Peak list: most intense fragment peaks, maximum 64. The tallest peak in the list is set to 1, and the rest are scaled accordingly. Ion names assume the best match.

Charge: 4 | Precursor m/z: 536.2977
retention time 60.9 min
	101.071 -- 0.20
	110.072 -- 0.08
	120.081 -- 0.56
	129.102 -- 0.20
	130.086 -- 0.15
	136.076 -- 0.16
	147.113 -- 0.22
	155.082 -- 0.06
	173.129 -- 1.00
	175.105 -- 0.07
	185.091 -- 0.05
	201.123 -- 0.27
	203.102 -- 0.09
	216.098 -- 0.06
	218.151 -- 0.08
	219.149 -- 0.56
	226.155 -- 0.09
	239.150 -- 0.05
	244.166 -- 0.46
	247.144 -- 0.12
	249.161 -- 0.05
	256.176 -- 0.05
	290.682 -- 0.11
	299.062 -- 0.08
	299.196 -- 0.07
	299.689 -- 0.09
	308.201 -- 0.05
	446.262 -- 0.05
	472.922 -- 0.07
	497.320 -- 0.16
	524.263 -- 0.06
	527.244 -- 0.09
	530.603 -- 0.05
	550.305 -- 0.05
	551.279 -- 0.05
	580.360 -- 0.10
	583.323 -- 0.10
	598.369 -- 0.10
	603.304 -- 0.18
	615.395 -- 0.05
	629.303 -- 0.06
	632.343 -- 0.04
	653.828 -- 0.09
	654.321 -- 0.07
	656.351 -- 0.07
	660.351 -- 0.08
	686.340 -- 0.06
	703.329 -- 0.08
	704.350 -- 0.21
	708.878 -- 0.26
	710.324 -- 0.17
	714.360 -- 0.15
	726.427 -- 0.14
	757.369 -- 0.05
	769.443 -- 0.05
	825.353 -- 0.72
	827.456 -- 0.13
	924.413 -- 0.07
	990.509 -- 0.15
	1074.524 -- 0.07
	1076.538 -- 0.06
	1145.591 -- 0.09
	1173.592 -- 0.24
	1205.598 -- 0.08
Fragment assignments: y1 (147.113) | y2 (244.166) | y10^2+ (550.305) | y12^2+ (660.351) | y13^2+ (708.878) | y13^3+ (472.922) | b2 (256.176) | b4 (497.320) | b4^2+ (249.161) | b5 (598.369) | b5^2+ (299.689) | b6 (726.427) | y1-H2O (129.102) | y1-NH3 (130.086) | y2-H2O (226.155) | b2-NH3 (239.150) | b2-NH3^2+ (120.081) | b5-H2O (580.360) | b5-H2O^2+ (290.682) | immonium Q (101.071) | immonium Y (136.076)
Suggested sequence: VRIQTQPGYAN(+0.98)TLREAVPK
Certainty: medium
Also possible: nothing close

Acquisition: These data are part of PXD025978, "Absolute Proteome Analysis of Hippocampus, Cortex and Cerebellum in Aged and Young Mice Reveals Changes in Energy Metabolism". In terms of species, the sample is from Mus musculus. The sample: strain: C57BL/10J; extract: SDS lysate, MED FASP LysC and trypsin digest. Protein digestion was performed with trypsin. Instrument: Q Exactive HF; fragmentation: HCD.